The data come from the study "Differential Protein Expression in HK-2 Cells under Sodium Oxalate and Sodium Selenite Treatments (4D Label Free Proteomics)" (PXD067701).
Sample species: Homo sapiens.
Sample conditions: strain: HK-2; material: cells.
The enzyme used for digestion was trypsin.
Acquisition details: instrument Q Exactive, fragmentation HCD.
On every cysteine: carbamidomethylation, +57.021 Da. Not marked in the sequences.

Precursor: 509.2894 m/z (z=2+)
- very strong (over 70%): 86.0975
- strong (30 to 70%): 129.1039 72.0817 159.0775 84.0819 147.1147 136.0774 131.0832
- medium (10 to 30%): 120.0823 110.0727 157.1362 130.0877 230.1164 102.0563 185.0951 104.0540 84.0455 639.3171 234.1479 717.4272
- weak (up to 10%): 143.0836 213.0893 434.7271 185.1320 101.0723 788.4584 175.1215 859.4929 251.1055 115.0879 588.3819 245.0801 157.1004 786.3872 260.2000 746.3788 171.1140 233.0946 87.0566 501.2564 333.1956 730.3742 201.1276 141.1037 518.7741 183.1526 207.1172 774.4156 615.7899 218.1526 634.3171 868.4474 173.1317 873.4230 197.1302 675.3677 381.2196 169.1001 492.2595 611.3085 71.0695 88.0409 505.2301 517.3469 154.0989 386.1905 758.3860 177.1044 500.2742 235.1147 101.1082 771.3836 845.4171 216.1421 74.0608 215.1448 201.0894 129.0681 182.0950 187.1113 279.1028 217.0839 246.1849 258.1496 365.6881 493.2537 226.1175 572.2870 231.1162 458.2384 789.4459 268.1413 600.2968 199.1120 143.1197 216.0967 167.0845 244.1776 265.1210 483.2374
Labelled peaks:
- 147.1147: y1
- 260.2000: y2
- 517.3469: y5
- 588.3819: y6
- 717.4272: y7
- 788.4584: y8
- 859.4929: y9
- 159.0775: b2
- 230.1164: b3
- 758.3860: b9
- 129.1039: y1-H2O
- 130.0877: y1-NH3
- 131.0832: a2
- 500.2742: prec-H2O 2+
- 258.1496: int SAV
- 72.0817: imm(V)
- 84.0455: imm(E-H2O)
- 84.0819: imm(K-NH3)
- 86.0975: imm(L/I)
- 101.1082: imm(K)
- 102.0563: imm(E)
Likeliest peptide: SAAAEASAVLK
Confidence: secure
Elemental formula: C43H76N12O16; Theoretical neutral mass: 1016.5502 Da; Precursor mass error: +13.8 ppm; Backbone bonds with an ion: 7 of 10; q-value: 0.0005; Source protein: Alanine aminotransferase 2 (GPT2, Q8TD30); Protein positions: 26-36; Protein's organism: Homo sapiens; Observed mass: 1016.564 Da; Peptide ends: one end was not made by the enzyme